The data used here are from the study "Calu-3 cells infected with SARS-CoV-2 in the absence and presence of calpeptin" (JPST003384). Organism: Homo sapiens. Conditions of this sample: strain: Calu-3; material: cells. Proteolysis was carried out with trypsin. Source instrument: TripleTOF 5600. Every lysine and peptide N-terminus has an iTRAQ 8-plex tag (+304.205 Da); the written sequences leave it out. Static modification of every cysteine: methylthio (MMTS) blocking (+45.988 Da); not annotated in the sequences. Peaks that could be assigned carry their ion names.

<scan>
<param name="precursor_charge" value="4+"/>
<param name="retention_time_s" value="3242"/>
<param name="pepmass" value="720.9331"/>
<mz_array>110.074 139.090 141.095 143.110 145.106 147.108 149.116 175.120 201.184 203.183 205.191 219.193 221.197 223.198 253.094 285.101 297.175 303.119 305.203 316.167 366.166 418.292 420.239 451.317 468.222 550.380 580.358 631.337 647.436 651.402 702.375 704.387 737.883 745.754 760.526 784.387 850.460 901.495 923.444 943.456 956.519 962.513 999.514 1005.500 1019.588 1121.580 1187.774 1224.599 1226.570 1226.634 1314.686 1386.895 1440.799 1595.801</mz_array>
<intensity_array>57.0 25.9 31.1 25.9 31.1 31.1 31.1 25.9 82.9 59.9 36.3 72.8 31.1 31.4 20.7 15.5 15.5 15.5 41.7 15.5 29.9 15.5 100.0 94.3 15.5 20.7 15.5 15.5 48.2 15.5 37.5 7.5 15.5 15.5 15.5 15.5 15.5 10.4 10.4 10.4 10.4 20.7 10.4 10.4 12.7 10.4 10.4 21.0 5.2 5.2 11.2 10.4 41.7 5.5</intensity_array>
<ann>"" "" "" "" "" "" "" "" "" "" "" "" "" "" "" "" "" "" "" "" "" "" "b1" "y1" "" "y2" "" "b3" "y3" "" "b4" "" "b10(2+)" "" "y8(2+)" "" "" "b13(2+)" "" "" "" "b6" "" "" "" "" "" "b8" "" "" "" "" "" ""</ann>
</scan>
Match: DPNAFLFDHLLTLKPVK (high)
Matched intensity: 28%
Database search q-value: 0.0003
Residues the ladder does not order: P2-N3, F5-L6, F7-D8, L11-L13